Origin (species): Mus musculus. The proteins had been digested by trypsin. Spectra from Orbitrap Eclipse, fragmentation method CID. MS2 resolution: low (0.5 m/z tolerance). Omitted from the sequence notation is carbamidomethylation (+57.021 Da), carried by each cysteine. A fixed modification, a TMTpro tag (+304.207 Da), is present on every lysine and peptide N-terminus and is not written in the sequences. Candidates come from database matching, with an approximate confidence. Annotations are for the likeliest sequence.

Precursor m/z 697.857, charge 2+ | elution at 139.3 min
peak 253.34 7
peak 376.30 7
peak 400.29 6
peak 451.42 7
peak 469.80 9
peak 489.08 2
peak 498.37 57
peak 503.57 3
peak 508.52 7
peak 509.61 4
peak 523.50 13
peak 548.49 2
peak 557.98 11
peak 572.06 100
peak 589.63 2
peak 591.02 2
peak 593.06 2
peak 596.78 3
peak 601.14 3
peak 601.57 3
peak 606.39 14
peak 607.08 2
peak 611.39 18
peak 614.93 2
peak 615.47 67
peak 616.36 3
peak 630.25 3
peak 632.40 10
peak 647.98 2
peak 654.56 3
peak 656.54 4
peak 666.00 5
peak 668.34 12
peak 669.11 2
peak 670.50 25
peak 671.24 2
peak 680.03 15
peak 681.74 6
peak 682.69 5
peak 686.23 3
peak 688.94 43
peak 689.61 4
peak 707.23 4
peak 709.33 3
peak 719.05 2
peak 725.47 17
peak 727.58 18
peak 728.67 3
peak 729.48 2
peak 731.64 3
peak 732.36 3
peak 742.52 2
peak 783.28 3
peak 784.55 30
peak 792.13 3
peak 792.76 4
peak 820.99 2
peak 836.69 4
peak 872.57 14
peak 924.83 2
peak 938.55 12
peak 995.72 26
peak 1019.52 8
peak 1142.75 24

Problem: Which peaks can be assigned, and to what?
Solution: 688.94 (prec-H2O^2) | 784.55 (b(5)) | 995.72 (b(8)) | 670.50 (b(3)) | 1142.75 (b(9)) | 611.39 (y(6)) | 727.58 (b(4)) | 725.47 (y(8)) | 872.57 (y(9)) | 523.50 (b(2)) | 668.34 (y(7)) | 938.55 (b(7)) | 1019.52 (y(10)) | 253.34 (y(2)) | 376.30 (b(1)) | 400.29 (y(3)) | 728.67 (b(4) isotope)

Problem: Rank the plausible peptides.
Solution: AFFGGPGGFSF (0.99)

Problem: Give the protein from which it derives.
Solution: DnaJ homolog subfamily C member 7 (Dnajc7, Q9QYI3), residues 471 to 481.

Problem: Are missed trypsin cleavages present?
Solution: Zero missed sites.

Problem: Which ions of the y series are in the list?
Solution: y2, y3, y6, y7, y8, y9 and y10.